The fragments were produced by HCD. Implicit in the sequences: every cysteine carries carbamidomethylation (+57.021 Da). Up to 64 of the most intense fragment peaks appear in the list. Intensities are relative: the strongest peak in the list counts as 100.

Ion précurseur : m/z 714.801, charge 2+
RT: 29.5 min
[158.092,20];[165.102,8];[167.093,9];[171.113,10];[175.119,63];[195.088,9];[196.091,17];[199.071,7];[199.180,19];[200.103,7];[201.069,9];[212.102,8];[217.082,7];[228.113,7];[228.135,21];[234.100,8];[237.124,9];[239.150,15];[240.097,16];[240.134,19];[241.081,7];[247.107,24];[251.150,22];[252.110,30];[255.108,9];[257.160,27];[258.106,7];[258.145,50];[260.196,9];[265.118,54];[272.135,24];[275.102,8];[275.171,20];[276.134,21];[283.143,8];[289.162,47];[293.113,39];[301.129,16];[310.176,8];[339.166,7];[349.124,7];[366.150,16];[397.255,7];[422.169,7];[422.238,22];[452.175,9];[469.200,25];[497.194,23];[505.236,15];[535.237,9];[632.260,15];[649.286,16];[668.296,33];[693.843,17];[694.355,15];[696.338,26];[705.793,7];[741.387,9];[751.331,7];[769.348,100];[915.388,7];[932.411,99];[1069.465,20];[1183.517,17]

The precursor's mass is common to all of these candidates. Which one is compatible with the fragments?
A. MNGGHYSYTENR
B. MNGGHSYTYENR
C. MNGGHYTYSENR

It is C, MNGGHYTYSENR. How many b and y ions match? 9 for A, 8 for B and 11 for C.

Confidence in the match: 99%
Peaks accounted for: 769.348 (y6), 932.411 (y7), 175.119 (y1), 265.118 (int(YT)), 289.162 (y2), 668.296 (y5), 252.110 (int(GGH)), 469.200 (a5), 272.135 (y2-NH3), 247.107 (int(YT-H2O)), 497.194 (b5), 158.092 (y1-NH3), 1069.465 (y8), 1183.517 (y10), 301.129 (int(HY)), 649.286 (y11^2), 366.150 (int(NGGH)), 505.236 (y4), 195.088 (int(GH)), 237.124 (int(YT-CO)), 535.237 (y8^2), 167.093 (int(GH-CO)), 199.071 (int(SE-H2O)), 915.388 (y7-NH3), 705.793 (precursor-H2O^2), 751.331 (y6-H2O), 217.082 (int(SE))